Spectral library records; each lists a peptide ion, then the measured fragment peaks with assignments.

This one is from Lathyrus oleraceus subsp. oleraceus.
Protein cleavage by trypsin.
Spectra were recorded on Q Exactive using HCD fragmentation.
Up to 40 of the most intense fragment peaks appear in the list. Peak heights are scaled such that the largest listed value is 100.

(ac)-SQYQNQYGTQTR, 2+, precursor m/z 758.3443
1) 112.040 / 26
2) 136.076 / 51 [imm. Y]
3) 158.093 / 12 [y1-NH3+]
4) 175.119 / 28 [y1+]
5) 181.061 / 8
6) 181.097 / 11
7) 198.087 / 12
8) 212.103 / 18
9) 225.098 / 6
10) 226.082 / 15
11) 230.113 / 8 [a2+]
12) 230.170 / 7
13) 240.098 / 100 [b2-H2O+]
14) 243.109 / 18 [internal-QN]
15) 246.124 / 9
16) 247.108 / 29
17) 258.108 / 21 [b2+]
18) 259.140 / 12 [y2-NH3+]
19) 264.134 / 7 [internal-QY-CO]
20) 269.124 / 6
21) 274.119 / 6
22) 275.102 / 13
23) 276.167 / 16 [y2+]
24) 292.129 / 15 [internal-QY]
25) 354.140 / 5
26) 358.140 / 5
27) 370.171 / 6
28) 387.198 / 7 [y3-NH3+]
29) 403.161 / 6 [b3-H2O+]
30) 404.225 / 8 [y3+]
31) 406.173 / 7 [internal-YQN]
32) 500.178 / 5
33) 562.295 / 39 [y5+]
34) 725.357 / 28 [y6+]
35) 836.394 / 8 [y7-NH3+]
36) 853.418 / 13 [y7+]
37) 950.431 / 7 [y8-NH3+]
38) 967.460 / 19 [y8+]
39) 1078.494 / 9 [y9-NH3+]
40) 1095.522 / 9 [y9+]
Certainty: near certain